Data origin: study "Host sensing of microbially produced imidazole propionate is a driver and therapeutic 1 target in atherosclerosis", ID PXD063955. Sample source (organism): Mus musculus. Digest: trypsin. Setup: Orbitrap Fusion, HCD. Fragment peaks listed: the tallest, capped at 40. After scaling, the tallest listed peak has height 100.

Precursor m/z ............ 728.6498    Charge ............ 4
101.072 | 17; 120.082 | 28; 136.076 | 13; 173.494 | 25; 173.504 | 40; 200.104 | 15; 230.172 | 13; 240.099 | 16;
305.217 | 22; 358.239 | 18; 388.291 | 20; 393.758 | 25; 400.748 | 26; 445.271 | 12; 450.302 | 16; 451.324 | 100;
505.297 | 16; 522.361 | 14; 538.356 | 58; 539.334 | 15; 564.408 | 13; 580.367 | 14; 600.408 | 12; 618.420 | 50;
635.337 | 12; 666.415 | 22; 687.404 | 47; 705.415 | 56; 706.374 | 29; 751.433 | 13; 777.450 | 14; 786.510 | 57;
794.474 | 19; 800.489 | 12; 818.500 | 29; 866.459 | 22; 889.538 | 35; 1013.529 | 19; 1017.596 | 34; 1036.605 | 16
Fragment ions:
451.32	y1
538.36	y2
666.42	y3
794.47	y4
1036.61	y6
505.30	b2
705.42	b4
818.50	b5
889.54	b6
1017.60	b7
777.45	y4-NH3
687.40	b4-H2O
800.49	b5-H2O
200.10	int AQ
101.07	Imm-Q
305.22	cleaved tag
Interpretation: [+304.2071]-EALSLAQMQEQTLQLEQQSK[+304.2071], probability 0.99
Elemental formula: C112[13C]14H213N29[15N]4O42S | Calculated monoisotopic mass: 2910.5618 Da | Precursor mass error: +2.9 ppm | Share of listed intensity explained: 50% | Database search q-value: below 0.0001 | From protein: ATPase family AAA domain-containing protein 3A (Atad3a, Q925I1) | Location: 72-91 | Measured neutral mass: 2910.570 Da